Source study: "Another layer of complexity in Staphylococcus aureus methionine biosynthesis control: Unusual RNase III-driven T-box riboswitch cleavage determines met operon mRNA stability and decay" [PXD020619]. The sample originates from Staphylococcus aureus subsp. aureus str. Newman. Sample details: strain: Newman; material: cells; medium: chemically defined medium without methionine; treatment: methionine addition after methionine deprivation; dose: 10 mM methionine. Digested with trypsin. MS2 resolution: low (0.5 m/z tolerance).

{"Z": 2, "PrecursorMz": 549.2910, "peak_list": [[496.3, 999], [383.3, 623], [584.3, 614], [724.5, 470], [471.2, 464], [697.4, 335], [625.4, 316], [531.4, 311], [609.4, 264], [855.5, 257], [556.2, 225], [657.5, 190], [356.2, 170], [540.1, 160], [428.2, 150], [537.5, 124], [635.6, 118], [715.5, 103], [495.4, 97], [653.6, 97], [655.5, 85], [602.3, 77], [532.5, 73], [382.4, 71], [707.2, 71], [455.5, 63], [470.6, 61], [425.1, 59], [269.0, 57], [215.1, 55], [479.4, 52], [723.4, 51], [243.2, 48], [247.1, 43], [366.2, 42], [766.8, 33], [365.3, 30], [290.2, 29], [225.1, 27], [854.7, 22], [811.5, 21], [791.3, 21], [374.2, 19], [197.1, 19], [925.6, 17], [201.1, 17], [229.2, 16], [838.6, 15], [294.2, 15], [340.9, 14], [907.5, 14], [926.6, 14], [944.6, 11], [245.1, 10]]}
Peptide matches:
1. ELMDIINNK[+8.0142]	0.99
Modified residues: a heavy SILAC label on K9 | Monoisotopic mass: 1096.5678 Da | Precursor mass error: -0.3 ppm | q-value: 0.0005 | Organism: Staphylococcus aureus | Observed mass: 1096.567 Da | Residues whose order the peaks leave open: E1-L2, N7-K9
Annotated peaks: 215.1 [a2]; 225.1 [b2-H2O]; 243.2 [b2]; 356.2 [b3-H2O]; 365.3 [y3-H2O]; 366.2 [y3-NH3]; 374.2 [b3]; 383.3 [y3]; 428.2 [y7++]; 471.2 [b4-H2O]; 479.4 [y4-NH3]; 496.3 [y4]; 584.3 [b5-H2O]; 602.3 [b5]; 609.4 [y5]; 697.4 [b6-H2O]; 715.5 [b6]; 724.5 [y6]; 811.5 [b7-H2O]; 855.5 [y7]